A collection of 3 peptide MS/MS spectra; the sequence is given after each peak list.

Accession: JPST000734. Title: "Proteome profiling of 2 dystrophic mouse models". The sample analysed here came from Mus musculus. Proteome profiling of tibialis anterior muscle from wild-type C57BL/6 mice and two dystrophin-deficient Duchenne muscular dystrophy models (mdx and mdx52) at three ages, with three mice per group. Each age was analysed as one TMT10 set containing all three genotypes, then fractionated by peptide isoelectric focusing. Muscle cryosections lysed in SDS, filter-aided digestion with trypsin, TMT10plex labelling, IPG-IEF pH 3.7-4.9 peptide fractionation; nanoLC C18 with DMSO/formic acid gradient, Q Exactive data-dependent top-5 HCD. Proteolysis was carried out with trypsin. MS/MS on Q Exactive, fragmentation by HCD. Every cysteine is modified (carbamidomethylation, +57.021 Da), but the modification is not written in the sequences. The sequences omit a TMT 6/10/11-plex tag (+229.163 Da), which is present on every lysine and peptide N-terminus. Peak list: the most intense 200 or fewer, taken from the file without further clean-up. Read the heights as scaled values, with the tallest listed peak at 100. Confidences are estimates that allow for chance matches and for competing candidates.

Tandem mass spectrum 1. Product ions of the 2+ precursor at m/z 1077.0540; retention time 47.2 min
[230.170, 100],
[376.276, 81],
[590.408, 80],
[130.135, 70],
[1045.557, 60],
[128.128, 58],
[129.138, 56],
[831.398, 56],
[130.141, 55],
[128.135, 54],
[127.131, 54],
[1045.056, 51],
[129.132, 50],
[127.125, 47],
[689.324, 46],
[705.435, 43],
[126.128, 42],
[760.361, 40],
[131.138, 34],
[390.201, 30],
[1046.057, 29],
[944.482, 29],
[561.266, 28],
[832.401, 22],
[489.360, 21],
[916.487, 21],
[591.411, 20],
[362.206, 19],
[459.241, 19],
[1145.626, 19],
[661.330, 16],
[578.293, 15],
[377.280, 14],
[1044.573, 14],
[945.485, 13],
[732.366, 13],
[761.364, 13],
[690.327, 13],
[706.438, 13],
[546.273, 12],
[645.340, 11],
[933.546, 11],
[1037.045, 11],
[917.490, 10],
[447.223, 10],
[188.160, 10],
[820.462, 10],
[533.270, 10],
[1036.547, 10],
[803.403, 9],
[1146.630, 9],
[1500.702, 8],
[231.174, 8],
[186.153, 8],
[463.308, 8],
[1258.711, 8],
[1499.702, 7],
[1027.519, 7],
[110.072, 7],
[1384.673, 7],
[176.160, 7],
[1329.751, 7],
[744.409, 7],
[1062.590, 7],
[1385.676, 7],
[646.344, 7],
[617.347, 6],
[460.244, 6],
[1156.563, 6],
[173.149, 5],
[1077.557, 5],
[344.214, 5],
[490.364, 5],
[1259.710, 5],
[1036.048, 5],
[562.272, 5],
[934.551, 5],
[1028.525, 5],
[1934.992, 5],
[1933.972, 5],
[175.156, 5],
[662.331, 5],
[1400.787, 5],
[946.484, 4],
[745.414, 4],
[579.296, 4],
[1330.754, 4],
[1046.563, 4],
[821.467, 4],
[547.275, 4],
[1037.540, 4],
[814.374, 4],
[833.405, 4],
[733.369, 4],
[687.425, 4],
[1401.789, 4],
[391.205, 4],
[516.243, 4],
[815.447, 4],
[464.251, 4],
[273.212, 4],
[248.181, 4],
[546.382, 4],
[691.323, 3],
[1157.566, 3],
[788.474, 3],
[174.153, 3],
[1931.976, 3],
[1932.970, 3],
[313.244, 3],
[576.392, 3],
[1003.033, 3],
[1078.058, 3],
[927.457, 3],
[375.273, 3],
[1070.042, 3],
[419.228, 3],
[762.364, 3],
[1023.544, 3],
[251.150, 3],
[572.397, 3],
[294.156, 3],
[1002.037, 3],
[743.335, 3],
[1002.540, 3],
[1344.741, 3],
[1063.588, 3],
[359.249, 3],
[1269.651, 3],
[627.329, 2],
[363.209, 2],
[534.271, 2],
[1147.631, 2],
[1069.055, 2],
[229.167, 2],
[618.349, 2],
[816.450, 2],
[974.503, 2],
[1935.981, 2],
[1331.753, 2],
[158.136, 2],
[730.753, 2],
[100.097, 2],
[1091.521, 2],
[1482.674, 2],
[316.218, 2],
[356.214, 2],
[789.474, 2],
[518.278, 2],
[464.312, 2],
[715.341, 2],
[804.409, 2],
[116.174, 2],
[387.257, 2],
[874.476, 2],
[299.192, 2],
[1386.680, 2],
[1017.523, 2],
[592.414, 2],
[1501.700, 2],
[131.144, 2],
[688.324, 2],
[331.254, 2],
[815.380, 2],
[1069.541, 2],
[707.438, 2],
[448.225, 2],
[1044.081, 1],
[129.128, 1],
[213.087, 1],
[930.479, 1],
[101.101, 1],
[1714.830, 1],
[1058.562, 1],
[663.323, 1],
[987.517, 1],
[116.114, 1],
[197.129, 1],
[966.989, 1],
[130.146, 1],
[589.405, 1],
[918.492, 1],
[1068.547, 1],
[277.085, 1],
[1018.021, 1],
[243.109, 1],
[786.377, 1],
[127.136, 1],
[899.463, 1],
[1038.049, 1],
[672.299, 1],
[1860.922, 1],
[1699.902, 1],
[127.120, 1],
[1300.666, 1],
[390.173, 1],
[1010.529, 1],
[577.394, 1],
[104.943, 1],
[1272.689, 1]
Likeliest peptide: CGNQAAIM[+15.9949]ELDDTLK (99%)
Calculated mass: 2152.0910 Da; Error: +1.1 ppm; Intensity explained: 83%; Backbone bonds with an ion: 14 of 14; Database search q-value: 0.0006; Measured neutral mass: 2152.093 Da
Peak annotations: 126.128 reporter ion, 127.120 reporter ion, 127.125 reporter ion, 127.131 reporter ion, 127.136 reporter ion, 128.128 reporter ion, 128.135 reporter ion, 129.128 reporter ion, 129.132 reporter ion, 129.138 reporter ion, 130.135 reporter ion, 130.141 reporter ion, 130.146 reporter ion, 131.138 reporter ion, 131.144 reporter ion, 230.170 cleaved tag, 231.174 cleaved tag 13C, 243.109 int NQ, 277.085 int M[+15.9949]E, 359.249 y_1-NH3, 362.206 a_1, 363.209 a_1 13C, 376.276 y_1, 377.280 y_1 13C, 390.201 b_1, 391.205 b_1 13C, 419.228 a_2, 447.223 b_2, 448.225 b_2 13C, 489.360 y_2, 490.364 y_2 13C, 533.270 a_3, 534.271 a_3 13C, 561.266 b_3, 562.272 b_3 13C, 572.397 y_3-H2O, 590.408 y_3, 591.411 y_3 13C, 592.414 y_3 13C2, 661.330 a_4, 662.331 a_4 13C, 672.299 b_4-NH3, 687.425 y_4-H2O, 689.324 b_4, 690.327 b_4 13C, 705.435 y_4, 706.438 y_4 13C, 707.438 y_4 13C2, 732.366 a_5, 733.369 a_5 13C, 743.335 b_5-NH3, 760.361 b_5, 761.364 b_5 13C, 762.364 b_5 13C2, 803.403 a_6, 804.409 a_6 13C, 814.374 b_6-NH3, 815.380 b_6-NH3 13C, 820.462 y_5, 821.467 y_5 13C, 831.398 b_6, 832.401 b_6 13C, 833.405 b_6 13C2, 916.487 a_7, 917.490 a_7 13C, 918.492 a_7 13C2, 927.457 b_7-NH3, 933.546 y_6, 934.551 y_6 13C, 944.482 b_7, 945.485 b_7 13C, 946.484 b_7 13C2, 1027.519 b_8-CH4SO, 1028.525 b_8-CH4SO 13C, 1044.573 y_7-H2O, 1045.056 parent-CH4SO^2+, 1045.557 parent-CH4SO^2+ 13C, 1046.057 parent-CH4SO^2+ 13C2, 1046.563 parent-CH4SO^2+ 13C3, 1062.590 y_7, 1063.588 y_7 13C, 1068.547 parent-NH3^2+, 1069.055 parent-NH3^2+ 13C, 1091.521 b_8, 1145.626 y_8-CH4SO, 1146.630 y_8-CH4SO 13C, 1147.631 y_8-CH4SO 13C2, 1156.563 b_9-CH4SO, 1157.566 b_9-CH4SO 13C, 1258.711 y_9-CH4SO, 1259.710 y_9-CH4SO 13C, 1269.651 b_10-CH4SO, 1329.751 y_10-CH4SO, 1330.754 y_10-CH4SO 13C, 1331.753 y_10-CH4SO 13C2, 1384.673 b_11-CH4SO, 1385.676 b_11-CH4SO 13C, 1386.680 b_11-CH4SO 13C2, 1400.787 y_11-CH4SO, 1401.789 y_11-CH4SO 13C, 1499.702 b_12-CH4SO, 1500.702 b_12-CH4SO 13C, 1501.700 b_12-CH4SO 13C2, 1699.902 y_14-CH4SO

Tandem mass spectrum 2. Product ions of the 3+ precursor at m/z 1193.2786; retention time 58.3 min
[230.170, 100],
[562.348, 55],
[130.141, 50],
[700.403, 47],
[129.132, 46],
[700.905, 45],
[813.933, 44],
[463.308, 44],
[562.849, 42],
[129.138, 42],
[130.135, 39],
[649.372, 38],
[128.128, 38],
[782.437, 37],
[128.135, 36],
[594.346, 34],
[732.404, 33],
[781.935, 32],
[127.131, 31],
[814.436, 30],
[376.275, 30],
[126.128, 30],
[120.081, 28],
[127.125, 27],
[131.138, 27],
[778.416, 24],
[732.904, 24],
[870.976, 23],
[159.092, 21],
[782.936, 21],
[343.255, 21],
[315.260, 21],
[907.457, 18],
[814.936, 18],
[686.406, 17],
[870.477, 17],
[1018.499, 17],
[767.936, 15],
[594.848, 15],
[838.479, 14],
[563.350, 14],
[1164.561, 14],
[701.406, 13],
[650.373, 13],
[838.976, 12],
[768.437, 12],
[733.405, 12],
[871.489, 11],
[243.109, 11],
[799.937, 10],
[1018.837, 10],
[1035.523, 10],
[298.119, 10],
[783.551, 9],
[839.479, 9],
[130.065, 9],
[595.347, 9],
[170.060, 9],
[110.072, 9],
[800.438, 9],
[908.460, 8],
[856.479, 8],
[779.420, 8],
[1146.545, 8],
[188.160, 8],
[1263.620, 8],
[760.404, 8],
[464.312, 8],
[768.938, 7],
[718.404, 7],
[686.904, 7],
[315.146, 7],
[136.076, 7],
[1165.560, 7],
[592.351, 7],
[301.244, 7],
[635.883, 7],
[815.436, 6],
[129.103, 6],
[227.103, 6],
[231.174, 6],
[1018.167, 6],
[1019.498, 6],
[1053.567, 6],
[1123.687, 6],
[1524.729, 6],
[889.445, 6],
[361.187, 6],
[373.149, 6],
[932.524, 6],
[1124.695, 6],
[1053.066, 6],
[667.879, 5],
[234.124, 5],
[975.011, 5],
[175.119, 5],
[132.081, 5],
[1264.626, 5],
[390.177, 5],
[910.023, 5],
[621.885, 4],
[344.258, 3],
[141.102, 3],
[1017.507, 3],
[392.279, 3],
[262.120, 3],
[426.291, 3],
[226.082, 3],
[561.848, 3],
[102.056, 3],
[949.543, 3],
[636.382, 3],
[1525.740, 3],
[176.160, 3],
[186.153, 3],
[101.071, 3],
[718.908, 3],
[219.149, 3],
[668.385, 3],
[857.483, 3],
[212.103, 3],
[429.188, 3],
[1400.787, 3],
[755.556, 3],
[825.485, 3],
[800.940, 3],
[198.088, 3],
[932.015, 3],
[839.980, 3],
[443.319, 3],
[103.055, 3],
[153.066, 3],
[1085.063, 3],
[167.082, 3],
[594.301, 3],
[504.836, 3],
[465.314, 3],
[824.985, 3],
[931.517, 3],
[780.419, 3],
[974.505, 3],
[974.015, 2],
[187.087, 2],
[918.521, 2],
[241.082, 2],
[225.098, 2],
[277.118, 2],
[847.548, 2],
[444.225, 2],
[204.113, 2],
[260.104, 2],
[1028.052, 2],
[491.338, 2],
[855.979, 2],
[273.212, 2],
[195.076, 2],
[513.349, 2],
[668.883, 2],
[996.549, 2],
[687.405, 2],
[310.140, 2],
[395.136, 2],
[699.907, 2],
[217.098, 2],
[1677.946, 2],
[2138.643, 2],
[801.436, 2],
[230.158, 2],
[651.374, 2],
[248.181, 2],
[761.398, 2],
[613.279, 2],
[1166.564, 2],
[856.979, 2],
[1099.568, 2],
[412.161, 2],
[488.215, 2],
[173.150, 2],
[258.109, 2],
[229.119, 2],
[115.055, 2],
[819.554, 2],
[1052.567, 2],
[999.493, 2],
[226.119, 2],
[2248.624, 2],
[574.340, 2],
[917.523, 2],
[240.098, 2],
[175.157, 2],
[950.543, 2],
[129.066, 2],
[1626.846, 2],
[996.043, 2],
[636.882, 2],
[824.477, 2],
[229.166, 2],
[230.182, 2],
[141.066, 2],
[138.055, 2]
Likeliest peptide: IM[+15.9949]KPQDFEYIWQNFVEQEEGESK (99%)
Calculated mass: 3576.8055 Da; Error: +2.4 ppm; Intensity explained: 62%; Backbone bonds with an ion: 17 of 22; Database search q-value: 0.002; Species: Mus musculus; Measured neutral mass: 3576.814 Da
Peak annotations: 101.071 imm. Q, 102.056 imm. E, 120.081 imm. F, 126.128 reporter ion, 127.125 reporter ion, 127.131 reporter ion, 128.128 reporter ion, 128.135 reporter ion, 129.132 reporter ion, 129.138 reporter ion, 130.135 reporter ion, 130.141 reporter ion, 131.138 reporter ion, 136.076 imm. Y, 159.092 imm. W, 226.119 int PQ, 229.119 int VE, 230.170 cleaved tag, 231.174 cleaved tag 13C, 234.124 int NF-CO, 240.098 int EQ-H2O, 243.109 int QN, 258.109 int EQ, 262.120 int NF, 277.118 int FE, 315.146 int WQ, 315.260 a_1, 343.255 b_1, 344.258 b_1 13C, 361.187 int NFV, 376.275 y_1, 390.177 int QNF, 426.291 b_2-CH4SO, 429.188 int WQN, 463.308 y_2, 464.312 y_2 13C, 465.314 y_2 13C2, 488.215 int PQDF, 574.340 y_3-H2O, 592.351 y_3, 594.346 b_6^2+, 594.848 b_6^2+ 13C, 595.347 b_6^2+ 13C2, 649.372 y_4, 650.373 y_4 13C, 651.374 y_4 13C2, 667.879 b_7^2+, 668.385 b_7^2+ 13C, 668.883 b_7^2+ 13C2, 732.404 b_8^2+, 732.904 b_8^2+ 13C, 733.405 b_8^2+ 13C2, 760.404 y_5-H2O, 778.416 y_5, 779.420 y_5 13C, 780.419 y_5 13C2, 783.551 b_3-CH4SO, 813.933 b_9^2+, 814.436 b_9^2+ 13C, 814.936 b_9^2+ 13C2, 815.436 b_9^2+ 13C3, 819.554 a_3, 847.548 b_3, 870.477 b_10^2+, 870.976 b_10^2+ 13C, 889.445 y_6-H2O, 907.457 y_6, 908.460 y_6 13C, 1017.507 y_7-H2O, 1018.499 y_7-NH3, 1019.498 y_7-NH3 13C, 1035.523 y_7, 1123.687 b_6-CH4SO, 1124.695 b_6-CH4SO 13C, 1146.545 y_8-H2O, 1164.561 y_8, 1165.560 y_8 13C, 1166.564 y_8 13C2, 1263.620 y_9, 1264.626 y_9 13C, 1524.729 y_11, 1525.740 y_11 13C

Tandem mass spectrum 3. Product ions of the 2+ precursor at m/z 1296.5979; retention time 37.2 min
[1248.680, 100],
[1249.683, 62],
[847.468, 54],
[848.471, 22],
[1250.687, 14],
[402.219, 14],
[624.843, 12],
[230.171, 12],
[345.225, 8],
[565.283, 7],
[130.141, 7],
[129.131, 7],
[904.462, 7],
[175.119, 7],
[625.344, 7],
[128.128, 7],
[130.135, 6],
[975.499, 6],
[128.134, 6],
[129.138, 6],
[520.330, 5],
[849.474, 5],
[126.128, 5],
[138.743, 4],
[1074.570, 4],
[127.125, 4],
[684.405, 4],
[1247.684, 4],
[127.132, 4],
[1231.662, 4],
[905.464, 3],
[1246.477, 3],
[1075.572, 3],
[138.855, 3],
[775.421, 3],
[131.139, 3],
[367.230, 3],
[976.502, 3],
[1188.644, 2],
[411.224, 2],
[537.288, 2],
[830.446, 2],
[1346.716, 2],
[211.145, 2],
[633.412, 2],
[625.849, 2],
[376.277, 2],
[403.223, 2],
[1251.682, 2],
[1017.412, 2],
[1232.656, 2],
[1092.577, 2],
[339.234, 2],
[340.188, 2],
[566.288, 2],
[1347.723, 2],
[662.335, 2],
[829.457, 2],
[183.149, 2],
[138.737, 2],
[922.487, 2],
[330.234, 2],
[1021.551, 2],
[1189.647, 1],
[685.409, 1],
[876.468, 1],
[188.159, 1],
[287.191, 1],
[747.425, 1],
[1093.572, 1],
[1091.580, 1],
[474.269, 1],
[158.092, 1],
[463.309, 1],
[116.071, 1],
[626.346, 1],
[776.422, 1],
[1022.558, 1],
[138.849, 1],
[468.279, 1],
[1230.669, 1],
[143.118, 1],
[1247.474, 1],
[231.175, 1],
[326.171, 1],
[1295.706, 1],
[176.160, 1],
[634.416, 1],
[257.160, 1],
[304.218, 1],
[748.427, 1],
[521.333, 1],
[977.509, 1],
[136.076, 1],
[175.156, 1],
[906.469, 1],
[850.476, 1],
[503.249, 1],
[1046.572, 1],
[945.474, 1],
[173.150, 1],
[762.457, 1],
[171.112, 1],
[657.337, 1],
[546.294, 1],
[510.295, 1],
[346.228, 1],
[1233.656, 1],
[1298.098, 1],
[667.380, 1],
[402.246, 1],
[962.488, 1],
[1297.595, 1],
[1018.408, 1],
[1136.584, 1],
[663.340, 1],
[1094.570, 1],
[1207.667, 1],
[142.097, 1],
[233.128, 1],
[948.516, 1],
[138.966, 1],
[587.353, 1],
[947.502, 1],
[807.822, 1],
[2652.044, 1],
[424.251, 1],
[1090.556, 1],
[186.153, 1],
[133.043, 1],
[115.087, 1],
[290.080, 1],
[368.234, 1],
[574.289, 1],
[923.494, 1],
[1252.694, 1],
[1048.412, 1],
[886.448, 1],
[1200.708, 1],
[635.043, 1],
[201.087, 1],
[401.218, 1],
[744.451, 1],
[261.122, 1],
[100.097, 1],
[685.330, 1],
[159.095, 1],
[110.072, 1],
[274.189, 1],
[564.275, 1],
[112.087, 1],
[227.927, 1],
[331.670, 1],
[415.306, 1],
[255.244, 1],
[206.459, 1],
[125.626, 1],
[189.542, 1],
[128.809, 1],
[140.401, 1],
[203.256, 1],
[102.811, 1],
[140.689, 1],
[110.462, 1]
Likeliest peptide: HTGCCGDNDPIDVCEIGSK (90%)
Calculated mass: 2591.1820 Da; Error: -0.3 ppm; Intensity explained: 20%; Backbone bonds with an ion: 13 of 18; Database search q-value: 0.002; Species: Mus musculus; Measured neutral mass: 2591.181 Da
Peak annotations: 110.072 imm. H, 126.128 reporter ion, 127.125 reporter ion, 127.132 reporter ion, 128.128 reporter ion, 128.134 reporter ion, 129.131 reporter ion, 129.138 reporter ion, 130.135 reporter ion, 130.141 reporter ion, 131.139 reporter ion, 133.043 imm. C(cam), 230.171 cleaved tag, 231.175 cleaved tag 13C, 339.234 a_1, 367.230 b_1, 368.234 b_1 13C, 376.277 y_1, 463.309 y_2, 468.279 b_2, 520.330 y_3, 521.333 y_3 13C, 633.412 y_4, 634.416 y_4 13C, 657.337 a_4, 685.330 b_4, 744.451 y_5-H2O, 762.457 y_5, 922.487 y_6, 923.494 y_6 13C, 1017.412 b_7, 1018.408 b_7 13C, 1021.551 y_7, 1022.558 y_7 13C, 1136.584 y_8, 1231.662 y_9-H2O, 1232.656 y_9-H2O 13C, 1233.656 y_9-H2O 13C2, 1246.477 b_9, 1247.474 b_9 13C, 1346.716 y_10, 1347.723 y_10 13C